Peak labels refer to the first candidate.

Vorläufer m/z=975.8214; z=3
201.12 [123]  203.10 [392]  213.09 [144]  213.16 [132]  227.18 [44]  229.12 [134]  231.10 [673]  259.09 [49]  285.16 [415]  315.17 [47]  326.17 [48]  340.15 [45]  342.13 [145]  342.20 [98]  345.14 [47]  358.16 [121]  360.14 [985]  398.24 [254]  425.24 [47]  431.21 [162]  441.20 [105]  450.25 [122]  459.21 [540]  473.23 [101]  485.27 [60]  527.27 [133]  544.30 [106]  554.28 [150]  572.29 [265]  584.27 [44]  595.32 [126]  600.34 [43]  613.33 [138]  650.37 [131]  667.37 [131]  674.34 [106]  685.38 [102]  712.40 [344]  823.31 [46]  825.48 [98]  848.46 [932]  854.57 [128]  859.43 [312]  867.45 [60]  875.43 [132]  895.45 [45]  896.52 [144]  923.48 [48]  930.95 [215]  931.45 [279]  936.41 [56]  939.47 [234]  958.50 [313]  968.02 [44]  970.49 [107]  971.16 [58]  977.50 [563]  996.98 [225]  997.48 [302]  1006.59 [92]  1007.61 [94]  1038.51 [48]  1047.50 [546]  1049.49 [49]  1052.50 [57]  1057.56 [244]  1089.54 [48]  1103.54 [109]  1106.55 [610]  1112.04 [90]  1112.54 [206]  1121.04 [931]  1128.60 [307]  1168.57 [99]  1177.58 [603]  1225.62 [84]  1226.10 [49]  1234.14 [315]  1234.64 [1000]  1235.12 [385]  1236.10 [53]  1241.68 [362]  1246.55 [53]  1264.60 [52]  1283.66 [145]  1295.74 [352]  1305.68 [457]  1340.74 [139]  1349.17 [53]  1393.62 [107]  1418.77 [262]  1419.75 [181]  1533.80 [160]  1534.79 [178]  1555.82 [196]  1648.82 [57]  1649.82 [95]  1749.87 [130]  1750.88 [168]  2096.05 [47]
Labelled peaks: y3 +FQR (450.25); y5 +SL (650.37); y7 +PT (848.46); y8 +E (977.50); y9 +E (1106.55); y10 +K (1234.64); y11 +A (1305.68); y12 +L (1418.77); y13 +D (1533.80); y14 +D (1648.82); y15 +T (1749.87); y15(2+) (875.43); y16(2+) +Q (939.47); y17(2+) +D (996.98); y18(2+) +T (1047.50); y19(2+) +F (1121.04); y20(2+) +L (1177.58); y22(2+) +VL (1283.66); b2 +TE (231.10); b3 +E (360.14); b4 +V (459.21); b5 +L (572.29); b6 +L (685.38); y16-17(2+) (930.95); y19-18(2+) (1112.04); y20-18(2+) (1168.57); b2-18 (213.09); b3-18 (342.13); b4-18 (441.20); b5-18 (554.28); b6-18 (667.37); a2 (203.10); a4 (431.21); a5 (544.30); internal SL (201.12); internal VL (213.16); internal LL (227.18); internal EV (229.12); internal EE (259.09); internal EEV-18 (340.15); internal EVL (342.20); internal TDQ (345.14); internal EEV (358.16); y16-17(2+) 13C (931.45); y17(2+) 13C (997.48); y19-18(2+) 13C (1112.54); y13 13C (1534.79); y14 13C (1649.82); y15 13C (1750.88)
Shortlist:
1. TEEVLLFTDQTDDLAKEEPTSLFQR (very strong, 99%)
Molecular formula: C128H201N31O47; Calculated monoisotopic mass: 2924.4291 Da; Error: +4.5 ppm; Backbone bonds with an ion: 19 of 24; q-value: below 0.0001; Source protein: Ribosomal protein S6 kinase delta-1 (RPS6KC1, Q96S38); Neutral mass: 2924.442 Da; Stretches of unproven order: T1-E2, P19-T20, S21-L22, F23-R25

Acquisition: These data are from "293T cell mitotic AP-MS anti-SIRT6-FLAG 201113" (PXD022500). Source species: Homo sapiens. Sample conditions: strain: HEK293T; material: cells; treatment: paclitaxel (mitotic arrest); time: mitosis; medium: DMEM with 10% fetal bovine serum; extract: anti-FLAG immunoprecipitation, in-gel digest. Digest: trypsin. Instrument: Q Exactive HF, HCD.